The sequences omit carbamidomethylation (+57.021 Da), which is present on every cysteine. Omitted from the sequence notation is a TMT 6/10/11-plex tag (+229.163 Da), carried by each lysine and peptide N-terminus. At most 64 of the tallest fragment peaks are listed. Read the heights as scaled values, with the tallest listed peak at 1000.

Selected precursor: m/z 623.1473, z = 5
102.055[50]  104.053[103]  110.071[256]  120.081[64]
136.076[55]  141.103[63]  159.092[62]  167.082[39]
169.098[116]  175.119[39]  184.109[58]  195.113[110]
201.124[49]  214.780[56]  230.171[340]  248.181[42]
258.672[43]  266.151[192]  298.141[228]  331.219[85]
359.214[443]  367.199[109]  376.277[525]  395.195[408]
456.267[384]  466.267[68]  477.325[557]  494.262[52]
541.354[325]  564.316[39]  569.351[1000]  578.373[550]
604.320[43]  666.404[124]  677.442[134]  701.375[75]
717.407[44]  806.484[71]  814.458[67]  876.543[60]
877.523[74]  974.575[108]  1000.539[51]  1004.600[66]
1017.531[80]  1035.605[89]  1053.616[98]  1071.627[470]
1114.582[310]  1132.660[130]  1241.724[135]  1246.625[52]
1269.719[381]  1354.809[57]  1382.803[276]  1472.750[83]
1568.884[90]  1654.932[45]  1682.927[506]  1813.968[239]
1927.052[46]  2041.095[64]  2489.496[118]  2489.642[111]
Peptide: EPLPPIQQHIWNMLNPPAEVTTK (confident, 99%)
Theoretical neutral mass: 3110.6993 Da; Explained intensity: 86%; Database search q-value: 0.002; Measured neutral mass: 3110.700 Da; Order not shown by the fragments: P5-I6
Marked peaks: b3 569.351, y2 477.325, y3 578.373, y1 376.277, b12 1682.927, y8 1071.627, b1 359.214, int. PPAE 395.195, b2 456.267, b9 1269.719, whole tag 230.171, a3 541.354, b10 1382.803, Imm-H 110.071, b13 1813.968, int. PAE 298.141, int. PPA 266.151, a9 1241.724, y4 677.442, b8 1132.660, b4 666.404, int. PA 169.098, int. PP 195.113, y7 974.575, Imm-M 104.053, y8-H2O 1053.616, b11 1568.884, a1 331.219, int. PPIQQH 701.375, y6 877.523, y5 806.484, b7 1004.600, b15 2041.095, int. PA-CO 141.103, Imm-W 159.092, b6 876.543, a10 1354.809, int. PPAEV 494.262, Imm-E 102.055, int. VT 201.124, b14 1927.052, a12 1654.932, int. PIQQHI 717.407, int. PIQQH 604.320, int. PPIQQ 564.316

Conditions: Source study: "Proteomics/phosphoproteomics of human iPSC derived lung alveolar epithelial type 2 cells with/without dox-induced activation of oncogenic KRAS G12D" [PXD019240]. Sample species: Homo sapiens. Sample conditions: strain: iPSC line with NKX2-1 GFP and SFTPC tdTomato reporters; material: iPSC-derived alveolar epithelial type 2 cells; genotype: doxycycline-inducible KRAS G12D in AAVS1; extract: whole proteome; tmt mix: doxycycline vs vehicle. The digestion used trypsin. The spectra were recorded on Q Exactive HF-X. Multiply charged fragments may be listed at their singly charged m/z, since the data were charge-deconvoluted.